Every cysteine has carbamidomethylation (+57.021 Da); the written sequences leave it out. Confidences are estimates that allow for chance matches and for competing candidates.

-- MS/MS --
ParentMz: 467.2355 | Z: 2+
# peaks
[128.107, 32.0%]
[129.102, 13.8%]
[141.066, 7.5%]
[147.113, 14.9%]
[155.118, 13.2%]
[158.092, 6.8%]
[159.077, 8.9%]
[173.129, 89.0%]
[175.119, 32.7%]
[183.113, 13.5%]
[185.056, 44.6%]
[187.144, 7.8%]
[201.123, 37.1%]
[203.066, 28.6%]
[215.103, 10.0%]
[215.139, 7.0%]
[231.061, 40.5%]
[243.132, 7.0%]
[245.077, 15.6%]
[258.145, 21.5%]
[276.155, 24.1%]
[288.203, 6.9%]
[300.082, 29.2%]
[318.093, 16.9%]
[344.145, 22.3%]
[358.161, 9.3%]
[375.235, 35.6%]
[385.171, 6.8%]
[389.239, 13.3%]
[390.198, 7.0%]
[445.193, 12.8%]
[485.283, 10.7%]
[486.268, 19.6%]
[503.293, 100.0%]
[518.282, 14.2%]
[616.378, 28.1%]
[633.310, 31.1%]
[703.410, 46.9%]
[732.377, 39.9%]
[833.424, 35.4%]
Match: DDSIQSIR [high, 99%]
PTMs: none | Error: +0.1 ppm | Intensity explained: 56% | Backbone bonds with an ion: 6 of 7 | Measured neutral mass: 932.456 Da | Stretches of unproven order: none
Marked peaks: y4+ (503.293), int. SI-CO (173.129), y6+ (703.410), b2+ (231.061), int. SI (201.123), y3+ (375.235), y1+ (175.119), b3-H2O+ (300.082), a2+ (203.066), y5+ (616.378), y4-NH3+ (486.268), b3+ (318.093), int. SI-H2O (183.113), y4-H2O+ (485.283), y2+ (288.203), y1-NH3+ (158.092)

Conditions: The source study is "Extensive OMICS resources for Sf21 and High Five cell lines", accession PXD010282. Organisms in this study: Spodoptera frugiperda and Trichoplusia ni. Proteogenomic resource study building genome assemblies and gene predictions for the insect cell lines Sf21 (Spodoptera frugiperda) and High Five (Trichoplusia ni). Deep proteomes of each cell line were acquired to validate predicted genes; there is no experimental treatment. Sample conditions: strain: Sf21; material: cells; extract: tryptic peptides, high pH reversed-phase prefractionated; method: MaxQuant Andromeda peak list, HCD FTMS. The peptides come from proteins digested with trypsin. These are deconvoluted peaks, so an ion of higher charge, the precursor included, can appear at its 1+ m/z.